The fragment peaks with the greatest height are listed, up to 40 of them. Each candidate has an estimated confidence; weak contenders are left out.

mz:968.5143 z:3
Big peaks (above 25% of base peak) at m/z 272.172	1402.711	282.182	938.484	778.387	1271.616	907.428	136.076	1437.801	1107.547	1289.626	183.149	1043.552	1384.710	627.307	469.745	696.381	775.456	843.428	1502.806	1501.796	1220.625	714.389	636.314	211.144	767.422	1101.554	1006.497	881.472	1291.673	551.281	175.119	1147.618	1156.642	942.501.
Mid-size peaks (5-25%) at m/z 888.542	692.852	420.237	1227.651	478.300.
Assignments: y1 +R (175.119), y7 (778.387), y8 +E (907.428), y9 +V (1006.497), y10 +T (1107.547), y11 +I (1220.625), y12 +A (1291.673), y14 +PI (1501.796), b1 +[iTRAQ8plex]-N[Deamidated] (420.237), b3 +YL (696.381), b4 +A (767.422), b5 +N (881.472), b6 +G (938.484), b7 +Y (1101.554), b9 +TS (1289.626), b10 +L (1402.711), y7-CH4SO (714.389), y8-CH4SO (843.428), y9-CH4SO (942.501), y10-CH4SO (1043.552), y14-CH4SO (1437.801), b9-H2O (1271.616), b10-H2O (1384.710), int. LP-CO (183.149), int. LP (211.144), int. PIA (282.182), Y immonium (136.076), y14 isotope (1502.806)
Interpretation: [iTRAQ8plex]-N[Deamidated]YLANGYTSLPIAITVEGANIM[Oxidation]TR
Reliability: 99%
PTMs: an iTRAQ 8-plex tag on the N-terminus, deamidation on N1 and oxidation on M22 | Chemical formula: C121[13C]7H207N32[15N]O41S | Precursor error: +5.4 ppm | Organism: Phaeodactylum tricornutum | Order not fixed by the main ion series: Y2-L3, T8-S9, P11-I12, G18-T23

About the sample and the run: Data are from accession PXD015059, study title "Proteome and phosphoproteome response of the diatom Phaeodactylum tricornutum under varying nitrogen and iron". Derived from Phaeodactylum tricornutum. Digest: trypsin. Measured on LTQ Orbitrap Velos.